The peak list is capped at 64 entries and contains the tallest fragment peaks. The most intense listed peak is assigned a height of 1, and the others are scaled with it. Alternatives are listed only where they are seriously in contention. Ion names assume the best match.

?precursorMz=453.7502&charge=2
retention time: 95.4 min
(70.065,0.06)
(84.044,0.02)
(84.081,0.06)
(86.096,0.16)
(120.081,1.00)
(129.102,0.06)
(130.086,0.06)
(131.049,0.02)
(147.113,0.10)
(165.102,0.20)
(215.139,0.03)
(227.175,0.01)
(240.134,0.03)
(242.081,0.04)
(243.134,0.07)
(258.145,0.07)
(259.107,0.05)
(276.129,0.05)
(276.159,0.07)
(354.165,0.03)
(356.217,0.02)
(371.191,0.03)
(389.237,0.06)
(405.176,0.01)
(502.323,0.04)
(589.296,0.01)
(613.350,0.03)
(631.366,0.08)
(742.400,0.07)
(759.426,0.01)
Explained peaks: y1 +K = 147.113; y3 +LE = 389.237; y4 +L = 502.323; y5 +E = 631.366; y6 +Q = 759.426; b3 +FQE = 405.176; y1-H2O = 129.102; y1-NH3 = 130.086; y2-H2O = 258.145; y5-H2O = 613.350; y6-NH3 = 742.400; b2-NH3 = 259.107; EL-CO internal = 215.139; LL internal = 227.175; EL internal = 243.134; ELL internal = 356.217; QEL internal = 371.191; imm(E-H2O) = 84.044; imm(K-NH3) = 84.081; imm(L/I) = 86.096; imm(F) = 120.081
Proposed peptides: {"FQELLEK": "very strong"}
Molecular formula: C42H67N9O13
Explained intensity: 80%
Observed mass: 905.486 Da
Order not shown by the fragments: L5-E6

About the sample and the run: Conditions of this sample: organism: Helicobacter pylori. Protein cleavage by trypsin.